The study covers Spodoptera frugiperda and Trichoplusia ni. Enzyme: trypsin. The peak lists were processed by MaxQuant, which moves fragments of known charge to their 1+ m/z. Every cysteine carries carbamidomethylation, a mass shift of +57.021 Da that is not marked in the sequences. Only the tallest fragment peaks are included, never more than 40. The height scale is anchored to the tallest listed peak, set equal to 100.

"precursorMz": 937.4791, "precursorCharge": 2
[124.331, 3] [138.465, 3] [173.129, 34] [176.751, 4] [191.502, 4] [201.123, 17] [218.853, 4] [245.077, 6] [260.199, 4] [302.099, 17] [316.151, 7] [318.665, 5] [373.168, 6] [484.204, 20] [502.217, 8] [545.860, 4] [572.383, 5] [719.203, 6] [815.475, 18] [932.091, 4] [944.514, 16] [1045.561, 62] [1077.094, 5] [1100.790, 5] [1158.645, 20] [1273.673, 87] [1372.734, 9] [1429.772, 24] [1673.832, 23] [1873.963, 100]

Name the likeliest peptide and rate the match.
TVDEGVDITEAGDRGVLK
Confidence: almost certain, 99%
Close rivals: none found

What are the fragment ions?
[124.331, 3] [none] [138.465, 3] [none] [173.129, 34] [a2] [176.751, 4] [none] [191.502, 4] [none] [201.123, 17] [b2] [218.853, 4] [none] [245.077, 6] [internal-DE] [260.199, 4] [y2] [302.099, 17] [internal-DEG] [316.151, 7] [b3] [318.665, 5] [none] [373.168, 6] [none] [484.204, 20] [b5-H2O] [502.217, 8] [b5] [545.860, 4] [none] [572.383, 5] [y5] [719.203, 6] [none] [815.475, 18] [y8] [932.091, 4] [none] [944.514, 16] [y9] [1045.561, 62] [y10] [1077.094, 5] [none] [1100.790, 5] [none] [1158.645, 20] [y11] [1273.673, 87] [y12] [1372.734, 9] [y13] [1429.772, 24] [y14] [1673.832, 23] [y16] [1873.963, 100] [none]